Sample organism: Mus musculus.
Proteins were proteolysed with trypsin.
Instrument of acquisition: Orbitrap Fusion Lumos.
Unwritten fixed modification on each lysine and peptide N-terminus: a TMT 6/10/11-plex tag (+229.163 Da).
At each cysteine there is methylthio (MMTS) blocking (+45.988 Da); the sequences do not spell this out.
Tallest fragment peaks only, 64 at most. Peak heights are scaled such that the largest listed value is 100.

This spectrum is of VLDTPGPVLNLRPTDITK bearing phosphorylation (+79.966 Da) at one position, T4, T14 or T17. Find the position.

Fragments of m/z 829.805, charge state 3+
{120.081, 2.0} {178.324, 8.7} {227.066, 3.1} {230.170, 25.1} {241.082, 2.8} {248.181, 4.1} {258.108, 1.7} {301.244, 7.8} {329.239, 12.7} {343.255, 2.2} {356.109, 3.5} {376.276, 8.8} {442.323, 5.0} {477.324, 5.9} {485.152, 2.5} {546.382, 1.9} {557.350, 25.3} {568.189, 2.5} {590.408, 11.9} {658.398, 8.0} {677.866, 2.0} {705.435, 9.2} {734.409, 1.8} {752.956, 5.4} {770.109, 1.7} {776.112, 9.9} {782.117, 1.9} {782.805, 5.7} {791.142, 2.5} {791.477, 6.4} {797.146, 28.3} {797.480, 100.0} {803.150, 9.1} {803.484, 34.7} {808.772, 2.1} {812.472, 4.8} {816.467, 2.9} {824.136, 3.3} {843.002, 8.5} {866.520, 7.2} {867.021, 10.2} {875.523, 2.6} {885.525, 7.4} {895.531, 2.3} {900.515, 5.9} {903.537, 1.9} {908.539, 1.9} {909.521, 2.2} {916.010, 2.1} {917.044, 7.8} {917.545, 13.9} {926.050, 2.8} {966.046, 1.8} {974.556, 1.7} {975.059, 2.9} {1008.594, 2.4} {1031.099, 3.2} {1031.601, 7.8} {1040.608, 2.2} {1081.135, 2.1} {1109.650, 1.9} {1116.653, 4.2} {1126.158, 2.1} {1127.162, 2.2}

The modification is located at T14, i.e. VLDTPGPVLNLRPT[Phospho]DITK. Evidence: y(2) at 477.324, y(3) at 590.408 and y(4) at 705.435. Fits T14. Does not fit T17. On the basis of b(4) at 658.398, b(12)(2+) at 752.956 and b(6) at 812.472, the site that fits is T14, not T4.

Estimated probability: 99%
Identified fragments:
y(1) 376.276
y(2) 477.324
y(3) 590.408
y(4) 705.435
b(1) 329.239
b(2) 442.323
b(3) 557.350
b(4) 658.398
b(6) 812.472
b(7) 909.521
b(8) 1008.594
b(12)(2+) 752.956
y(6)-98 885.525
y(14)-98(2+) 866.520
y(15)-98(2+) 917.044
y(16)-98(2+) 974.556
y(17)-98(2+) 1031.099
b(14)-98(2+) 843.002
b(15)-98(2+) 900.515
a(1) 301.244
parent-98(3+) 797.146
parent-17(3+) 824.136
whole tag 230.170
y(14)-98(2+) iso1 867.021
y(15)-98(2+) iso1 917.545
y(16)-98(2+) iso1 975.059